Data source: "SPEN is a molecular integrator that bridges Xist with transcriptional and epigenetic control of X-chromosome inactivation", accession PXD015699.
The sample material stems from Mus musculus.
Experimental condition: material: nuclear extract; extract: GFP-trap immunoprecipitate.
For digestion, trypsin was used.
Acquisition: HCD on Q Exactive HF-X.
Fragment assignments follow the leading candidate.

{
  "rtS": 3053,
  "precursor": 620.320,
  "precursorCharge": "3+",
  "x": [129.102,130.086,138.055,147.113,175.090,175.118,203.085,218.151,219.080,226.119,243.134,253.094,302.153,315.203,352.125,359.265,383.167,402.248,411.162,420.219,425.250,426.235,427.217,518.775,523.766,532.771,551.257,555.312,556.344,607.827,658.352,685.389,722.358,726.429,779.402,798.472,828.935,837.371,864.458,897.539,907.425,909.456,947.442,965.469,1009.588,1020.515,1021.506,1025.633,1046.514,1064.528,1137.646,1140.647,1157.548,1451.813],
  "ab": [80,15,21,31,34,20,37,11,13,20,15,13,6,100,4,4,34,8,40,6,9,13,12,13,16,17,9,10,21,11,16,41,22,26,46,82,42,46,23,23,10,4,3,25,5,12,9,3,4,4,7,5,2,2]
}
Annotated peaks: 175.118 = y1, 402.248 = y4, 607.827 = y11(2+), 658.352 = y12(2+), 779.402 = y14(2+), 828.935 = y15(2+), 864.458 = y16(2+), 203.085 = b2, 302.153 = b3, 175.090 = a2
Candidate: MAVNQTGEREVLEAVGR - high
Modified residues: none
Monoisotopic mass: 1857.9367 Da
Bond coverage: 7 of 16
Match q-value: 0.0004
Residues the ladder does not order: N4-Q5, G7-E13, A14-G16
Likely interfering peptide: AM[+15.9949]LDQLMGTSR (2+), giving 219.080 = b2, 420.219 = y4, 551.257 = y5, 907.425 = y8, 1020.515 = y9